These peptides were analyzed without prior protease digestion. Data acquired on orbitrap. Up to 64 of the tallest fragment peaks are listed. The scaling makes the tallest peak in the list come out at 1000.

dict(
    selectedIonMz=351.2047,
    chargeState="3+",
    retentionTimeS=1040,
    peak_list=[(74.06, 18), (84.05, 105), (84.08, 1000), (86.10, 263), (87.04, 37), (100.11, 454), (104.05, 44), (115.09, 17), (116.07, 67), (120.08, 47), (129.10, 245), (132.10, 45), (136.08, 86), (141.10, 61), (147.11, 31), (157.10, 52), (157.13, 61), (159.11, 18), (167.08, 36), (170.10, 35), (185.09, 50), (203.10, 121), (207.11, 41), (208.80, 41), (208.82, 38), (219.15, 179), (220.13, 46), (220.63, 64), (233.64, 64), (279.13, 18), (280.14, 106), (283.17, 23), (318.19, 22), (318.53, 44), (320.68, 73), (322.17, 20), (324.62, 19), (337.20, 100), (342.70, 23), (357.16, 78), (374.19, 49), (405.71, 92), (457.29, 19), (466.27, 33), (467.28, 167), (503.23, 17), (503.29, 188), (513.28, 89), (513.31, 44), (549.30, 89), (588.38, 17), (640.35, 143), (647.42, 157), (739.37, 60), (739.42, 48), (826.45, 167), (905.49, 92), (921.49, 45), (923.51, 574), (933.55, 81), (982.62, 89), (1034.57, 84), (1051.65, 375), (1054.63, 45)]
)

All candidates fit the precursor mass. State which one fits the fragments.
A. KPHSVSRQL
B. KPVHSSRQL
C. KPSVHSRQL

Choice C (KPSVHSRQL). Compare the matched b and y ions: 4 for A, 4 for B and 8 for C.

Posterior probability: 99%
Peak annotations:
| m/z | ion |
|---|---|
| 84.08 | Imm-K-17 |
| 923.51 | y8 |
| 86.10 | Imm-L/I |
| 503.29 | y4 |
| 826.45 | y7 |
| 640.35 | y5 |
| 84.05 | Imm-Q-17 |
| 905.49 | y8-18 |
| 320.68 | y5^2+ |
| 157.10 | b3^2+ |
| 739.42 | y6 |
| 132.10 | y1 |